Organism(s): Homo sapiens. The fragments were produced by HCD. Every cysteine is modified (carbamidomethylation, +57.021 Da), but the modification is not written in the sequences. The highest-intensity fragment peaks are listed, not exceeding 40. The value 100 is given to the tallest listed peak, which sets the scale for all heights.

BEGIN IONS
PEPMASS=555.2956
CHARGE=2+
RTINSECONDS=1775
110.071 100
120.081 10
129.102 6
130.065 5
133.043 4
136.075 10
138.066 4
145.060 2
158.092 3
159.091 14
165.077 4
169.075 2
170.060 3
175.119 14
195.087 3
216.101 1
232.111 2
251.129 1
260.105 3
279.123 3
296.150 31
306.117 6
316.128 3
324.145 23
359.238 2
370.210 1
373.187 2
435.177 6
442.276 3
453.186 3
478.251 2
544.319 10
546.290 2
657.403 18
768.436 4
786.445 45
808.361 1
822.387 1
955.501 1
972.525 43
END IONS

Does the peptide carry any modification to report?
The answer is no.

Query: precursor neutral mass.
1108.577 Da, found by subtracting 1.00728 from the m/z and multiplying the difference by 2.

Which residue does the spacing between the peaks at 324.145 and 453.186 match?
The peaks are 129.041 apart, matching glutamate (E) with residue mass 129.043.

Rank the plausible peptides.
#1 HWELGQALR [confident]

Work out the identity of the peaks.
110.071 imm H | 158.092 y1-NH3 | 159.091 imm W | 175.119 y1 | 296.150 a2 | 316.128 internal-WE | 324.145 b2 | 359.238 y3 | 370.210 internal-LGQA | 435.177 b3-H2O | 453.186 b3 | 478.251 y8-NH3++ | 544.319 y5 | 546.290 precursor-H2O++ | 657.403 y6 | 768.436 y7-H2O | 786.445 y7 | 822.387 b7 | 955.501 y8-NH3 | 972.525 y8